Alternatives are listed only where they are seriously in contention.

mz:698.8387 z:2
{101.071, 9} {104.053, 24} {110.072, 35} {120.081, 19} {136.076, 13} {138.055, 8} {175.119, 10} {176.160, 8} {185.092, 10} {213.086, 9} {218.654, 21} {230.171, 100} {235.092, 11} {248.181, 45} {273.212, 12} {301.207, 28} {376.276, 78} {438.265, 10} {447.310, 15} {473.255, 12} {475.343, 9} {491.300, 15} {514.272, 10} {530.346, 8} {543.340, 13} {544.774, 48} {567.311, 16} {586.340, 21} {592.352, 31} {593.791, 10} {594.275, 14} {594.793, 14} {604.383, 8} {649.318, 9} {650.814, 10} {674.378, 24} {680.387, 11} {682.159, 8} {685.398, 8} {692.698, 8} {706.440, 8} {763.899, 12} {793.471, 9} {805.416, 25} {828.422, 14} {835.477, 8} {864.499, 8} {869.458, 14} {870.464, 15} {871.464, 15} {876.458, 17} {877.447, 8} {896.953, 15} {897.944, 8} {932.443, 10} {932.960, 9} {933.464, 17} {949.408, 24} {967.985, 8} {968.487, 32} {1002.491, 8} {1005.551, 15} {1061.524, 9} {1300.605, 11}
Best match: (tmt)-ALEMMAGQTTD
Reliability: high, 99%
Formula: C54[13C]4H98N13[15N]O21S2
Calculated monoisotopic mass: 1395.6577 Da
Explained intensity: 26%
Bonds covered: 8 of 10
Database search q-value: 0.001
Source protein: Microtubule-associated protein 4 (Map4, Q5M7W5)
Location: 240-250
Taxon: Rattus norvegicus
Precursor neutral mass: 1395.663 Da
Peptide ends: one end was not made by the enzyme
Stretches of unproven order: L2-E3, T10-D11
Marked peaks: y2 235.092, b1 301.207, b3 543.340, b4 674.378, b5 805.416, b6 876.458, b7 933.464, b8 1061.524, a1 273.212, imm(Q) 101.071, imm(M) 104.053, cleaved tag 230.171

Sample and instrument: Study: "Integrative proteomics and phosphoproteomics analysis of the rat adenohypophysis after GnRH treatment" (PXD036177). The sample comes from Rattus norvegicus. The sample: material: adenohypophysis; multiplexed conditions: negative control and GnRH (gonadorelin) treated. Cleaved with trypsin. The spectra come from Q Exactive HF, and fragmentation was by HCD.